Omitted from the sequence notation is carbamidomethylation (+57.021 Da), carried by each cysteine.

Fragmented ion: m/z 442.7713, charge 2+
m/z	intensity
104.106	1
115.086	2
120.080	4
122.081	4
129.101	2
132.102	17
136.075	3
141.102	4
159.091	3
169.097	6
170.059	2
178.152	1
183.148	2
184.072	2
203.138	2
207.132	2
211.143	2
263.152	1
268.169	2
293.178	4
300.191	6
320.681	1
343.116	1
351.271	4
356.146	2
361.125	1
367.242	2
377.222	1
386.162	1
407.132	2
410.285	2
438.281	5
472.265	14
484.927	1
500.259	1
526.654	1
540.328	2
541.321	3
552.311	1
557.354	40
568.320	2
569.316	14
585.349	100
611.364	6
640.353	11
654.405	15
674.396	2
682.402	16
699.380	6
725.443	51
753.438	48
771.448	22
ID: LPRAFPAL
Confidence: high, 99%
Mods: none; Chemical formula: C43H69N11O9; Calculated mass: 883.5280 Da; Precursor mass error: +0.1 ppm; Matched intensity: 87%; Cleavages seen: 7 of 7; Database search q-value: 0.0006; Source protein: Thioredoxin domain-containing protein 15 (TXNDC15, Q96J42); Location: 233-240; Neutral mass: 883.528 Da
Marked peaks: 120.080 -> imm F, 132.102 -> y1, 141.102 -> internal-PA-CO, 169.097 -> internal-PA, 183.148 -> a2, 203.138 -> y2, 211.143 -> b2, 293.178 -> b5²⁺, 300.191 -> y3, 367.242 -> b3, 377.222 -> b7²⁺, 410.285 -> a4, 438.281 -> b4, 472.265 -> internal-PRAF, 557.354 -> a5, 568.320 -> b5-NH3, 569.316 -> internal-PRAFP, 585.349 -> b5, 640.353 -> internal-PRAFPA, 654.405 -> a6, 674.396 -> y6, 682.402 -> b6, 725.443 -> a7, 753.438 -> b7, 771.448 -> y7

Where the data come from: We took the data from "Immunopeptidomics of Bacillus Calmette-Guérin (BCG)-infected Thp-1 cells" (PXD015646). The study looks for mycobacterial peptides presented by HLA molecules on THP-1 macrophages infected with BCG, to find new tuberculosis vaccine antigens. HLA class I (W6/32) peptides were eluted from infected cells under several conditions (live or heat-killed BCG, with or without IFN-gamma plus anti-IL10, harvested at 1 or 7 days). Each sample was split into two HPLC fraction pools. The sample: organism: Homo sapiens infected with Mycobacterium bovis BCG; strain: THP-1; material: macrophage-like cells (PMA-differentiated); treatment: infection with BCG-GFP; extract: HLA class I-bound peptides (W6/32 immunoprecipitation); fraction: pooled odd HPLC fractions. Note that the peptides were measured with no protease digestion. Mass spectrometer: Orbitrap Fusion Lumos.